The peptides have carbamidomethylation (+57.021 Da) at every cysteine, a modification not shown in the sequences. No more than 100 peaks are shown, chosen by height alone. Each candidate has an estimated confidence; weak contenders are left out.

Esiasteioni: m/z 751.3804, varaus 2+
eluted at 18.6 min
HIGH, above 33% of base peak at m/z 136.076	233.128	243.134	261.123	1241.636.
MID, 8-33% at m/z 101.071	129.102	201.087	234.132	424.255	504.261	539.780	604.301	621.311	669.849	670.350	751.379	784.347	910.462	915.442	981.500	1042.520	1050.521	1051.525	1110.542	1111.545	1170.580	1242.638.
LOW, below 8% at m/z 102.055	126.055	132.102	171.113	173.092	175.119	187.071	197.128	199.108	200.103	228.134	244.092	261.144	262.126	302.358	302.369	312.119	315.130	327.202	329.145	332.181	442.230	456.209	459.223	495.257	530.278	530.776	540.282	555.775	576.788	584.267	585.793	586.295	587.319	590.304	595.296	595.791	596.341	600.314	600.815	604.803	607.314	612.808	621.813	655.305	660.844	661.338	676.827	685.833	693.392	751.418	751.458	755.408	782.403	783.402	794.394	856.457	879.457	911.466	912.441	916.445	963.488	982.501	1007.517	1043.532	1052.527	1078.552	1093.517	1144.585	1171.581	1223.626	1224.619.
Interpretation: YPPTKPATGEQAEL [almost certain]
Modifications: none | Bonds covered: 11 of 13 | Residues whose order the peaks leave open: P6-A7, G9-E10
Peak identities: Imm-Q (101.071) | Imm-E (102.055) | y1 (132.102) | Imm-Y (136.076) | PT-CO internal (171.113) | AT internal (173.092) | GE internal (187.071) | PT internal (199.108) | QA internal (200.103) | AE internal (201.087) | a2 (233.128) | a2+i (234.132) | y2-H2O (243.134) | b2 (261.123) | y2 (261.144) | b2+i (262.126) | GEQ internal (315.130) | PTK internal (327.202) | EQA internal (329.145) | y3 (332.181) | PPTK internal (424.255) | y4-H2O (442.230) | PATGE internal (456.209) | b4 (459.223) | b11-H2O^2 (576.788) | PATGEQ internal (584.267) | b11^2 (585.793) | b11^2+i (586.295) | b5 (587.319) | PTKPAT internal (596.341) | b12^2 (621.311) | b12^2+i (621.813) | y13-H2O^2 (660.844) | y13^2 (669.849) | y13^2+i (670.350) | b13-H2O^2 (676.827) | b13^2 (685.833) | parent^2 (751.379) | b7 (755.408) | b8 (856.457) | y9 (915.442) | y9+i (916.445) | b10 (1042.520) | b10+i (1043.532) | y11 (1144.585) | b11 (1170.580) | b11+i (1171.581)

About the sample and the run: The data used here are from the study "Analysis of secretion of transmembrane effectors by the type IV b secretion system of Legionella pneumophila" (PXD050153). The sample originates from Legionella pneumophila. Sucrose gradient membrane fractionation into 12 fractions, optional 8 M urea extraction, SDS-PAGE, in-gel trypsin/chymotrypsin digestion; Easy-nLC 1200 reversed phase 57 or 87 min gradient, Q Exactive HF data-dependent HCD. Enzyme: trypsin. Fragment ions were generated by HCD.